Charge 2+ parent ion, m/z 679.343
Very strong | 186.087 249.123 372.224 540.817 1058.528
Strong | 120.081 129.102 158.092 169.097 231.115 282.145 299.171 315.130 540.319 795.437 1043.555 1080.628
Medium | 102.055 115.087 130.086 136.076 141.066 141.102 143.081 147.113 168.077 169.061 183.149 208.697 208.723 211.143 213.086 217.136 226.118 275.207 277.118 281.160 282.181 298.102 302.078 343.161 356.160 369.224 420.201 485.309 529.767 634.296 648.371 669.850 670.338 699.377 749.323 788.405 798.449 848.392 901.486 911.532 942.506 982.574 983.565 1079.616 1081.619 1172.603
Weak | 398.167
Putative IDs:
#1 NAETFFYLPQK [99%]
PTMs: none | Elemental formula: C65H92N14O18 | Explained intensity: 37% | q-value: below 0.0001 | Species: Liquorilactobacillus hordei | Neutral mass: 1356.671 Da | Order not fixed by the main ion series: N1-A2, P9-Q10
Annotated peaks:
  102.06 immonium E
  120.08 immonium F
  129.10 y1-H2O
  130.09 y1-NH3
  136.08 immonium Y
  147.11 y1
  158.09 a2
  168.08 b2-H2O
  169.06 b2-NH3
  186.09 b2
  298.10 b3-NH3
  315.13 b3
  372.22 y3
  398.17 b4-H2O
  485.31 y4
  648.37 y5
  670.34 p-H2O²⁺
  795.44 y6
  942.51 y7
  1043.56 y8
  1172.60 y9
Likely interfering peptide: EFPALVNFYKK, charge 2, m/z 678.37; its peaks: y2 275.21, b2 277.12, y5 699.38, y6 798.45, y7 911.53, y8 982.57

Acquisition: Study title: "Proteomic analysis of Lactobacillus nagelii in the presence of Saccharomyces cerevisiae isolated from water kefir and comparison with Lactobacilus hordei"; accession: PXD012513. Sample details: organism: Liquorilactobacillus hordei; strain: TMW 1.1822; material: whole culture cells; treatment: none (single culture); time: 10 hour; medium: water kefir medium. The protease here was trypsin. Fragment spectra were generated by HCD and measured on Q Exactive HF.